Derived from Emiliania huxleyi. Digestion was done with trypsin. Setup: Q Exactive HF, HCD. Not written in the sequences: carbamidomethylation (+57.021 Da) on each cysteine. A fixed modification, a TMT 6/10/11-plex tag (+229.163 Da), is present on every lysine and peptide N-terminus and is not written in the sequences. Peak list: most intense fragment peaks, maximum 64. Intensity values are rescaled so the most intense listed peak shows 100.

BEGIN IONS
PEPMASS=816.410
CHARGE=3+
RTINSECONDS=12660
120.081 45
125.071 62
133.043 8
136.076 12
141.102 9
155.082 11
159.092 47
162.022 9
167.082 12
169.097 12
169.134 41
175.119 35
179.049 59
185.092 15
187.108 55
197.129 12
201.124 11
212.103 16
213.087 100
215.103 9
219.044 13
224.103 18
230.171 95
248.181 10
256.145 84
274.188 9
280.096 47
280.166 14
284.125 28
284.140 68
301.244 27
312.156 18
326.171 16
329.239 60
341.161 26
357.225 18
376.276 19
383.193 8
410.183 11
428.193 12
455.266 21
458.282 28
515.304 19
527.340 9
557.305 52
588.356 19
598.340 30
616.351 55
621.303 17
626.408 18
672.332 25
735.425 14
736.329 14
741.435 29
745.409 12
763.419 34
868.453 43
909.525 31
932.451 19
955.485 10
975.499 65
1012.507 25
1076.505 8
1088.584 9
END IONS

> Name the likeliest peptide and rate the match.
VEGTFPDLPWGSPVDAEM(+15.99)VR, probability 0.99

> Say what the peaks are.
cleaved tag (230.171), b7 (975.499), b1 (329.239), b4 (616.351), y5-CH4SO (557.305), Imm-W (159.092), Imm-F (120.081), y8-CH4SO (868.453), y1 (175.119), b5 (763.419), b4-H2O (598.340), b2 (458.282), a1 (301.244), int PWG (341.161), y10-CH4SO (1012.507), y6-CH4SO (672.332), a4 (588.356), b3 (515.304), y8 (932.451), y3-CH4SO (357.225), int PVD (312.156), y5 (621.303), int PDL (326.171), a5 (735.425), y6 (736.329), b5-H2O (745.409), int PWGS (428.193), y9-CH4SO (955.485), b8 (1088.584), y2 (274.188), y10 (1076.505), int PVDA (383.193)